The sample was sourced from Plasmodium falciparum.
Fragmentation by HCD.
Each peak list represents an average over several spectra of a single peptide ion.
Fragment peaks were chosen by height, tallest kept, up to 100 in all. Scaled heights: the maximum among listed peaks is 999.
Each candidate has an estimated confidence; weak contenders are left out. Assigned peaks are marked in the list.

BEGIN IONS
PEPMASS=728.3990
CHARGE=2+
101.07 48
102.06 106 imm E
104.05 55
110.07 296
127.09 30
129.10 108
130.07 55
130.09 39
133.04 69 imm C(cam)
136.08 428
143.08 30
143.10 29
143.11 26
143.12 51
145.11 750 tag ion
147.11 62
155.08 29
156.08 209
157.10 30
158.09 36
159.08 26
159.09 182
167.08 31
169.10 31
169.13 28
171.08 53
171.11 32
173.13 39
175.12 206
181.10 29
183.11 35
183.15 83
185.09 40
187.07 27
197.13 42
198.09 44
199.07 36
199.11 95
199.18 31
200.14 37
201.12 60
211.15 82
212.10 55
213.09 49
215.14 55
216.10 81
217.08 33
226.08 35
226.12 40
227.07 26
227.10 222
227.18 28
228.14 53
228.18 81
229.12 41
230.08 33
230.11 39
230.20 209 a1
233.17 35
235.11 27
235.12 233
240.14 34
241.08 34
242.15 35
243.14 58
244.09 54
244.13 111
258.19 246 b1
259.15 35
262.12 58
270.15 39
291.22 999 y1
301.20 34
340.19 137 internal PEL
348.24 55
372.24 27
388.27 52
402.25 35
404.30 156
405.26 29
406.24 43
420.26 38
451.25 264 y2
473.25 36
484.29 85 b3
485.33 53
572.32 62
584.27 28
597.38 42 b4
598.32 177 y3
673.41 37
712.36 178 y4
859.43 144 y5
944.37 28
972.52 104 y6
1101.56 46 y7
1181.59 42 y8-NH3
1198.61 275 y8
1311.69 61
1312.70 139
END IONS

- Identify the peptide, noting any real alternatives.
  (+144.10)-LPELFNFC(+57.02)K(+144.10)
P(correct): 0.99